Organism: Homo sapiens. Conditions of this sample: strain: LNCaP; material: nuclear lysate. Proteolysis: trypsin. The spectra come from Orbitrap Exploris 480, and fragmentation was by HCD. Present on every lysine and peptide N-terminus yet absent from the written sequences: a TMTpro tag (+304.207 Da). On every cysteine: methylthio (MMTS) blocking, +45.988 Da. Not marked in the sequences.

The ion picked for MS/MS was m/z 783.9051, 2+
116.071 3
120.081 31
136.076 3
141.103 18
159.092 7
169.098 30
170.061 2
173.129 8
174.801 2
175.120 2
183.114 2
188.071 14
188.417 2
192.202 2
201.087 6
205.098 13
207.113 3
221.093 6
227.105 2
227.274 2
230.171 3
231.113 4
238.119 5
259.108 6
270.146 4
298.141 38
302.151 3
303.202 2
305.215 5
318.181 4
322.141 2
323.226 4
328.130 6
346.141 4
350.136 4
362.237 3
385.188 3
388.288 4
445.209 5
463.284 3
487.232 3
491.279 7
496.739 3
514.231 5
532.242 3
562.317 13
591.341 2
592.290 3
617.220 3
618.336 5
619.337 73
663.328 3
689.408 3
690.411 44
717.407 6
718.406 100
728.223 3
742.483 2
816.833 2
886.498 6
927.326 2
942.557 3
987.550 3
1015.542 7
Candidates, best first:
* GEAGVPAEFSIW (0.99)
PTMs: only the fixed ones
Formula: C67[13C]7H108N14[15N]2O21
Theoretical neutral mass: 1565.8050 Da
Matched intensity: 73%
Bonds covered: 9 of 11
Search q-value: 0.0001
Organism: Homo sapiens
Stretches of unproven order: P6-A7, F9-S10
Annotation:
120.081	F immonium
141.103	int. PA-CO
159.092	W immonium
169.098	int. PA
201.087	int. EA
205.098	y1
298.141	int. PAE
305.215	cleaved tag
318.181	y2
362.237	b1
445.209	int. PAEF
463.284	a2
491.279	b2
532.242	int. PAEFS
562.317	b3
591.341	a4
619.337	b4
690.411	a5
718.406	b5
886.498	b7
987.550	a8
1015.542	b8